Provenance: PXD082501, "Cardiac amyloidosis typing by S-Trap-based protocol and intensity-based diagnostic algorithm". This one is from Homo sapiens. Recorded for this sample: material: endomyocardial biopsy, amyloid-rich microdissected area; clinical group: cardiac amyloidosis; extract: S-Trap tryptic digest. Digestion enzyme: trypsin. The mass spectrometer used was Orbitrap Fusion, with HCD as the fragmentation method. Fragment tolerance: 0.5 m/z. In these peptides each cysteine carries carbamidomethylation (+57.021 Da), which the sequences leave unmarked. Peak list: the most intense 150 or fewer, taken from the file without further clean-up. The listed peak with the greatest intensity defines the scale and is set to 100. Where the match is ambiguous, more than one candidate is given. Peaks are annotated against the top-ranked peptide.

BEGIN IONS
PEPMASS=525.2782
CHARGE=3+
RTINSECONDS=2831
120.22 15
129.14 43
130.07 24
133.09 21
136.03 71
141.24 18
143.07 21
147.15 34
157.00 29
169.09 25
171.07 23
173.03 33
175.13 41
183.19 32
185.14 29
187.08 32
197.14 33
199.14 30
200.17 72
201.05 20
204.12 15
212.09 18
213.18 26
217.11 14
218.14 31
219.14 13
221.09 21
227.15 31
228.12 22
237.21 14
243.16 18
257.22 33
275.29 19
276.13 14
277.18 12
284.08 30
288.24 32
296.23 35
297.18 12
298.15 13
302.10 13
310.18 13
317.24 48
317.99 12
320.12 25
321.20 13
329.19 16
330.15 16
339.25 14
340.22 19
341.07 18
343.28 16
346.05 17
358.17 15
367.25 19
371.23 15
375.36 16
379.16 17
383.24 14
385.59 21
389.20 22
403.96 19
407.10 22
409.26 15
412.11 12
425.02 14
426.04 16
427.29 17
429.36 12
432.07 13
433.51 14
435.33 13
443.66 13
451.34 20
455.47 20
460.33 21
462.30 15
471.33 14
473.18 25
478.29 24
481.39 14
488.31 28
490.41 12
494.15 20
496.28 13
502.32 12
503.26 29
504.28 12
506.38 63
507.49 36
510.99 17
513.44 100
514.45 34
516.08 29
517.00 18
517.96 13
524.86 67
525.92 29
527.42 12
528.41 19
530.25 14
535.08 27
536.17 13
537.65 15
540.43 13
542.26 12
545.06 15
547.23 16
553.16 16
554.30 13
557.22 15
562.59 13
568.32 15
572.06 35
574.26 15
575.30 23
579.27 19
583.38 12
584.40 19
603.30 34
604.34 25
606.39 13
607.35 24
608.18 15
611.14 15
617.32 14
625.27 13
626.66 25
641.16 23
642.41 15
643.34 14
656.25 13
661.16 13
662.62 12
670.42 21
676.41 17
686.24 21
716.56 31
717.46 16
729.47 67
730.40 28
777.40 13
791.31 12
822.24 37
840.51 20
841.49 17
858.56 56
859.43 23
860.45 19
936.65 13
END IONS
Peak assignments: 513.44 is y5+ | 200.17 is y2-H2O+ | 136.03 is imm(Y) | 729.47 is y7+ | 506.38 is b5+ | 858.56 is y8+ | 317.24 is y3+ | 129.14 is y1-H2O+ | 514.45 is y5+ M+1 | 603.30 is b6+ | 147.15 is y1+ | 218.14 is y2+ | 716.56 is b7+ | 730.40 is y7+ M+1 | 535.08 is y10++ | 320.12 is b3+ | 859.43 is y8+ M+1 | 221.09 is b2+ | 717.46 is b7+ M+1 | 642.41 is y6+
Putative IDs:
1. YGVGEPLESEPVVAK | almost certain
PTMs: none
Calculated monoisotopic mass: 1572.8035 Da
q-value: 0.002
Source protein: Titin (TTN, Q8WZ42)
Organism: Homo sapiens
Residues whose order the peaks leave open: Y1-G2, G4-E5, P11-V12